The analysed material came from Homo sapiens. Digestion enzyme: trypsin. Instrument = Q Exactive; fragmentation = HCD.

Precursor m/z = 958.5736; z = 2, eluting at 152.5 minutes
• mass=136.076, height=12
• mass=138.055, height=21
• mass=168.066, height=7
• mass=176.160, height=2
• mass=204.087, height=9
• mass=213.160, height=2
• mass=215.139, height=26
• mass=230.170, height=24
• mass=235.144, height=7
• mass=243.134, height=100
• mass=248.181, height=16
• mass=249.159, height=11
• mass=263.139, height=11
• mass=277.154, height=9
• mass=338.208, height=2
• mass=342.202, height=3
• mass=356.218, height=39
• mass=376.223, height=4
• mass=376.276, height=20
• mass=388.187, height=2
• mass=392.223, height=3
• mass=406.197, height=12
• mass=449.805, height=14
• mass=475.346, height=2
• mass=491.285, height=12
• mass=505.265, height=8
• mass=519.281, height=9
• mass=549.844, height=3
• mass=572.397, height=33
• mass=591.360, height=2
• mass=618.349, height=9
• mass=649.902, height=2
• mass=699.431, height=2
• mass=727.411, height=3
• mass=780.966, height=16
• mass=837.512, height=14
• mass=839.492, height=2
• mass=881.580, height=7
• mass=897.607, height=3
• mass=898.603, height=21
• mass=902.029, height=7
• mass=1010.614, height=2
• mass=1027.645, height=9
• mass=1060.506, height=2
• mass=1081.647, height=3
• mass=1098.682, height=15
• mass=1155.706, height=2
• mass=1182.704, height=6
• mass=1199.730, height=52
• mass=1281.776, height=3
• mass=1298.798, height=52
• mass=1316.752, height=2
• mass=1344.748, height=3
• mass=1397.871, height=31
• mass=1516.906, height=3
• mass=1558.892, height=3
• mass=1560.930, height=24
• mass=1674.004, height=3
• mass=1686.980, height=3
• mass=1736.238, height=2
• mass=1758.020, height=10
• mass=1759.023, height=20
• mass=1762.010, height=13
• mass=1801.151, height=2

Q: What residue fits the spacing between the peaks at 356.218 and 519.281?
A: The match is tyrosine (Y): gap 163.063, residue mass 163.063.

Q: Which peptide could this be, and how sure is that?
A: LEIYVVTAEGLRPVK(+229.16) - 99%

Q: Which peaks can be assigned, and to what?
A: y1 = 376.28; y2 = 475.35; y3 = 572.40; y6 = 898.60; y7 = 1027.65; y8 = 1098.68; y8^2 = 549.84; y9 = 1199.73; y10 = 1298.80; y10^2 = 649.90; y11 = 1397.87; y11^2 = 699.43; y12 = 1560.93; y12^2 = 780.97; y13 = 1674.00; y13^2 = 837.51; y14^2 = 902.03; b2 = 243.13; b3 = 356.22; b4 = 519.28; b5 = 618.35; b12 = 1344.75; y6-NH3 = 881.58; y7-NH3 = 1010.61; y8-NH3 = 1081.65; y9-NH3 = 1182.70; y9-H2O^2 = 591.36; y10-NH3 = 1281.78; b3-H2O = 338.21; a2 = 215.14; a4 = 491.29; a12 = 1316.75; int(YV-CO) = 235.14; int(IY-CO) = 249.16; int(YV) = 263.14; int(IY) = 277.15; int(IYV) = 376.22; int(EIY-H2O) = 388.19; int(EIY) = 406.20; int(EIYV) = 505.27; imm. Y = 136.08; cleaved tag = 230.17

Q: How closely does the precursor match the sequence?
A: Taking 958.5745 as the calculated m/z, the error equals -1.0 ppm.

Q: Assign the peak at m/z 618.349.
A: That peak, m/z 618.349, is b5: the first 5 residues (LEIYV), charge 1+.